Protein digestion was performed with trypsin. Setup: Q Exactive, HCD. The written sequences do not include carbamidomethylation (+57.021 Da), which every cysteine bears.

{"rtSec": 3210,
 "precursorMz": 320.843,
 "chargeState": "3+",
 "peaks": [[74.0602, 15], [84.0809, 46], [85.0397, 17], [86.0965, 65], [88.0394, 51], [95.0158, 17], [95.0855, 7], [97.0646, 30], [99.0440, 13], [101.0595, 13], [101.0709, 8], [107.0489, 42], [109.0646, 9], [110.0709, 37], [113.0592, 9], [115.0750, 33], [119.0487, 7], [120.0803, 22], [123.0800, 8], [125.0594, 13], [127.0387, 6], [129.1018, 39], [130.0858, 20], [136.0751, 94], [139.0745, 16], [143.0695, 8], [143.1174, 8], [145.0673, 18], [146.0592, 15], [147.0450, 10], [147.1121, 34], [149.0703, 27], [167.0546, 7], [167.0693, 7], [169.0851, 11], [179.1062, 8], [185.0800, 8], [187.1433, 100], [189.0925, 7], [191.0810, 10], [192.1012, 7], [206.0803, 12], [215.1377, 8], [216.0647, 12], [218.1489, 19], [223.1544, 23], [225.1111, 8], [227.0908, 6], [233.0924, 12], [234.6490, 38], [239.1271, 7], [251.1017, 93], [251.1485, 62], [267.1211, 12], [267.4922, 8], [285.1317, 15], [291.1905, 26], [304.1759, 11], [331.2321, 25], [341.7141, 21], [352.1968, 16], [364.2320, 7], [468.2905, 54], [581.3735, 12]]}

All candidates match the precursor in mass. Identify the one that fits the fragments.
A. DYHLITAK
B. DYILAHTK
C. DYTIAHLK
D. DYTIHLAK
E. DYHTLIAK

The answer is DYTIHLAK, option D. Matched b and y ions by option: 4 for A, 3 for B, 7 for C, 9 for D and 5 for E.

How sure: 99%
Fragment annotation:
147.1121 y1
74.0602 y1^2+
218.1489 y2
331.2321 y3
468.2905 y4
234.6490 y4^2+
581.3735 y5
291.1905 y5^2+
341.7141 y6^2+
129.1018 y1-H2O
130.0858 y1-NH3
88.0394 a1
251.1017 a2
187.1433 internal-TI-CO
215.1377 internal-TI
223.1544 internal-IH-CO
251.1485 internal-IH
352.1968 internal-TIH
364.2320 internal-IHL
84.0809 Imm-K-NH3
86.0965 Imm-L/I
110.0709 Imm-H
136.0751 Imm-Y